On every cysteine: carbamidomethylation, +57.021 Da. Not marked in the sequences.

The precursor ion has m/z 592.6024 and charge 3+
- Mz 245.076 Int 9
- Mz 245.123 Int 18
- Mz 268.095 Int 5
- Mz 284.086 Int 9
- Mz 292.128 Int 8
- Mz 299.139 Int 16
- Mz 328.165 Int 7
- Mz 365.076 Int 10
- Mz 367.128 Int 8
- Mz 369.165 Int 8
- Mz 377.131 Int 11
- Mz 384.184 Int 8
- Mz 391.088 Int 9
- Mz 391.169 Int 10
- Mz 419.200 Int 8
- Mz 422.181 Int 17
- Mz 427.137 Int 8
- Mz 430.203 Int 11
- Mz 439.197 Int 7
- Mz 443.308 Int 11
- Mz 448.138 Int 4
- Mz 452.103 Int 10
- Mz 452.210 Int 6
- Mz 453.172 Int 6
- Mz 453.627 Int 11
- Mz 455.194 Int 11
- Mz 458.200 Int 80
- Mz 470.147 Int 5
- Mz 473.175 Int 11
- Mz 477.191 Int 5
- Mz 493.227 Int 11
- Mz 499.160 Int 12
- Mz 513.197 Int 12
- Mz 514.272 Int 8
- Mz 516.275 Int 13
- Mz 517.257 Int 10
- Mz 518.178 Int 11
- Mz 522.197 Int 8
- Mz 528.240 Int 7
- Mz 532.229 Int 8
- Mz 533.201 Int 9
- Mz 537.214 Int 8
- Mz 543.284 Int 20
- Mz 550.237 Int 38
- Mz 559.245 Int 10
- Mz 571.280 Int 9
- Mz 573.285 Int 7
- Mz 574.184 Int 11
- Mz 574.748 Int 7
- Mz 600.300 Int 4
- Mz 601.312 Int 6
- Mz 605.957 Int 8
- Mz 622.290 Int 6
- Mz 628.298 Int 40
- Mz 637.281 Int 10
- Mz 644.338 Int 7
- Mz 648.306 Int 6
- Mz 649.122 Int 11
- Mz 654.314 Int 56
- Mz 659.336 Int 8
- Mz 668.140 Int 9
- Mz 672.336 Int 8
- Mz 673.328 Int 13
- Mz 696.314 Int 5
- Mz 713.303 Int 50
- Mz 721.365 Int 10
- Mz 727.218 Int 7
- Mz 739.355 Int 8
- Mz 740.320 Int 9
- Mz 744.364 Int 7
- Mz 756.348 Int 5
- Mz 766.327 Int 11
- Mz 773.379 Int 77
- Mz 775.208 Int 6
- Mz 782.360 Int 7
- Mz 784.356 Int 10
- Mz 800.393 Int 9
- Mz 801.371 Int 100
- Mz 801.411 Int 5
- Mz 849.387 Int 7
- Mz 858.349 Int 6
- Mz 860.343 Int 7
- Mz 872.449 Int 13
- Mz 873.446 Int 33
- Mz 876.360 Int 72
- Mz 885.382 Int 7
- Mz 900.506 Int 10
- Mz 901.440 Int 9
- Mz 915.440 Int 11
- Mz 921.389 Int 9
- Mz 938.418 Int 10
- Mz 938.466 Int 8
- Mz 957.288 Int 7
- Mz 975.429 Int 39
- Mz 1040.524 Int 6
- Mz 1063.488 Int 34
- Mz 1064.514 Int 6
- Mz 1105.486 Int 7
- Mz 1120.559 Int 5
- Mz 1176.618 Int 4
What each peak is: 801.37 -> b7, 458.20 -> b4, 773.38 -> a7, 876.36 -> y6, 654.31 -> b6-H2O, 713.30 -> y5, 975.43 -> y7, 550.24 -> y4, 1063.49 -> b9, 543.28 -> a5, 245.12 -> y2-NH3, 422.18 -> y3, 493.23 -> int. TEVY, 430.20 -> a4, 455.19 -> int. YYQ, 784.36 -> b7-NH3, 571.28 -> b5, 672.34 -> b6, 532.23 -> y4-H2O, 644.34 -> a6, 858.35 -> y6-H2O
Rank 1: RDEGITEVYYQCSR (firm)
Chemical formula: C74H114N22O27S | Monoisotopic mass: 1774.7944 Da | Precursor mass error: -5.1 ppm | Explained intensity: 49% | Cleavages seen: 8 of 13 | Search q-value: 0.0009

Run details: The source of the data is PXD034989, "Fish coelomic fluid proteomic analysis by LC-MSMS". Cleaved with trypsin. Acquisition was done on timsTOF Pro.